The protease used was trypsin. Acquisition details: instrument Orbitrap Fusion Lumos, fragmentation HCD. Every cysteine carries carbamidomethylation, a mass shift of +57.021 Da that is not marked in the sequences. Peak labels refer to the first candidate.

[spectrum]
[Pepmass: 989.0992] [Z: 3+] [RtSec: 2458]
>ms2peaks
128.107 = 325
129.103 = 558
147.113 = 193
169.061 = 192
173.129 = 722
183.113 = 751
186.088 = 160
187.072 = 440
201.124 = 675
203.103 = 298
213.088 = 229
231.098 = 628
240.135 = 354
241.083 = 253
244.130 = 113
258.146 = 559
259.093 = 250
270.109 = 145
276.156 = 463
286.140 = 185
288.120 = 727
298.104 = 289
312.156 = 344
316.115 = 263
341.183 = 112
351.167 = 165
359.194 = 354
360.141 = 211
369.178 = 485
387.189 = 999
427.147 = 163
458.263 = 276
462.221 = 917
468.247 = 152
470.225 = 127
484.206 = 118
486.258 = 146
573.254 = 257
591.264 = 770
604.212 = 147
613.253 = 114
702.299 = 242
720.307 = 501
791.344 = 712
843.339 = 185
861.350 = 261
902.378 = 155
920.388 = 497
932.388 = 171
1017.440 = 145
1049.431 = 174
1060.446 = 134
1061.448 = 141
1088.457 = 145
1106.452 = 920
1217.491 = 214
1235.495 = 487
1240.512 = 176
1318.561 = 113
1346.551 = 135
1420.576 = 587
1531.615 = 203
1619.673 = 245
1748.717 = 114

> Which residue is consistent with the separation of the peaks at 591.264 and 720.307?
Delta = 129.043; match: glutamate (E) (residue mass 129.043).

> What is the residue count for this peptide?
27 residues.

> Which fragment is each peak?
147.113: y1, 276.156: y2, 203.103: y3++, 462.221: y4, 591.264: y5, 720.307: y6, 791.344: y7, 920.388: y8, 1049.431: y9, 1106.452: y10, 1235.495: y11, 1420.576: y13, 1619.673: y15, 1748.717: y16, 1240.512: y22++, 1318.561: y24++, 201.124: b2, 387.189: b4, 486.258: b5, 129.103: y1-H2O, 258.146: y2-H2O, 573.254: y5-H2O, 702.299: y6-H2O, 902.378: y8-H2O, 1217.491: y11-H2O, 1531.615: y14-NH3, 183.113: b2-H2O, 312.156: b3-H2O, 369.178: b4-H2O, 468.247: b5-H2O, 173.129: a2, 359.194: a4, 458.263: a5, 169.061: EG-H2O internal, 186.088: QG internal, 187.072: EG internal, 213.088: TE-H2O internal, 231.098: TE internal, 241.083: EE-H2O internal, 244.130: DK internal, 259.093: EE internal, 270.109: TEG-H2O internal, 286.140: EGV internal, 288.120: TEG internal, 298.104: EGE-H2O internal, 316.115: EGE internal, 360.141: TEE internal

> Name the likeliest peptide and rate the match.
VTEGVTEEEDKEAQGQEGEEAEEGEEK, confident, 99%

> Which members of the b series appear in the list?
b2, b4 and b5.